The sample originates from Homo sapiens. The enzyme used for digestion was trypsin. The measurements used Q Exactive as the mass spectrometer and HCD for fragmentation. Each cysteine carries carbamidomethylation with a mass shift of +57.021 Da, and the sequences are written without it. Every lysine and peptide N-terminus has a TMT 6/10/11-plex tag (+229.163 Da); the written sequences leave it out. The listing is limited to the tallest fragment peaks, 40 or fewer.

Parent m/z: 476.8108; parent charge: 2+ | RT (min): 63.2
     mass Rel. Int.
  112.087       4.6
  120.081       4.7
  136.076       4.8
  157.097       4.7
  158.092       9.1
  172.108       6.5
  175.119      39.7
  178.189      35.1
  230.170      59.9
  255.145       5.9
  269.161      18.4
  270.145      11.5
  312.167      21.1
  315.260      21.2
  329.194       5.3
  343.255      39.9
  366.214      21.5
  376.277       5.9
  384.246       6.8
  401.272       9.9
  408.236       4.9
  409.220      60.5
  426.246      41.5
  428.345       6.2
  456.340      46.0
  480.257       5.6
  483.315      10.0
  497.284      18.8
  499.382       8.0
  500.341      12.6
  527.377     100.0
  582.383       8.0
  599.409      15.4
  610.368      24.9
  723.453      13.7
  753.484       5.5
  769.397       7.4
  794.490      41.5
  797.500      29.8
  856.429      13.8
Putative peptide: LLAPPGR
ID confidence: 0.98
Explained intensity: 64%
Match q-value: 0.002
Ions assigned: 112.087 (Imm-R-NH3), 158.092 (y1-NH3), 175.119 (y1), 230.170 (whole tag), 312.167 (y3-NH3), 315.260 (a1), 329.194 (y3), 343.255 (b1), 408.236 (y4-H2O), 409.220 (y4-NH3), 426.246 (y4), 428.345 (a2), 456.340 (b2), 480.257 (y5-NH3), 497.284 (y5), 499.382 (a3), 527.377 (b3), 610.368 (y6)